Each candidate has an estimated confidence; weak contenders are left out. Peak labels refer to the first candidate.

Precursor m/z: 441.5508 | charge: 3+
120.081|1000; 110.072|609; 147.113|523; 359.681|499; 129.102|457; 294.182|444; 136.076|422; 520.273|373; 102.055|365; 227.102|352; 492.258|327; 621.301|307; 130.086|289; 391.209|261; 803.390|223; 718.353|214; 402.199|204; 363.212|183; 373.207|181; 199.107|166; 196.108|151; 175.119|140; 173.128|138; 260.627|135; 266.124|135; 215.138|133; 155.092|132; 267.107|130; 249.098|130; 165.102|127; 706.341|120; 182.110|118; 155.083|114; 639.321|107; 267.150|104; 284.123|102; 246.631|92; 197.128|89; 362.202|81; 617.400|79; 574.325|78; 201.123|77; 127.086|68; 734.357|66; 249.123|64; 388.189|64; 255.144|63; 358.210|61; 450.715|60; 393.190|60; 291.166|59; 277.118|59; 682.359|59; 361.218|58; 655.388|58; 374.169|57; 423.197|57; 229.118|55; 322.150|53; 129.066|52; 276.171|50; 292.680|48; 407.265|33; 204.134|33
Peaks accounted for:
y1 +K 147.11
y2 +F 294.18
y4 +PE 520.27
y6 +GE 706.34
y7 +P 803.39
y7++ 402.20
b2 +PG 155.08
b4 +VH 391.21
b4++ 196.11
b5++ +E 260.63
b9++ 450.72
y1-H2O 129.10
y1-NH3 130.09
y2-H2O 276.17
a2 127.09
a4 363.21
int EP-CO 199.11
int EP 227.10
int HE-H2O 249.10
int EF-CO 249.12
int HE 267.11
int EF 277.12
int EPG 284.12
int PEF 374.17
int GVHE 423.20
Imm-E 102.06
Imm-H 110.07
Imm-F 120.08
Possible sequences:
1) PGVHEPGEPEFK (99%)
Modifications: none
Formula: C60H87N15O19
Calculated mass: 1321.6303 Da
Error: +0.2 ppm
Observed mass: 1321.631 Da
Peptide ends: one end was not made by the enzyme
Order not fixed by the main ion series: P1-G2, V3-H4, G7-E8

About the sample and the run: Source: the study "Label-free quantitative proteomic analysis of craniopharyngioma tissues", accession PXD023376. Taxonomy: Homo sapiens. Recorded for this sample: material: tumor tissue; clinical group: adamantinomatous craniopharyngioma. Digestion protease: trypsin. Spectra from Q Exactive Plus, fragmentation method HCD.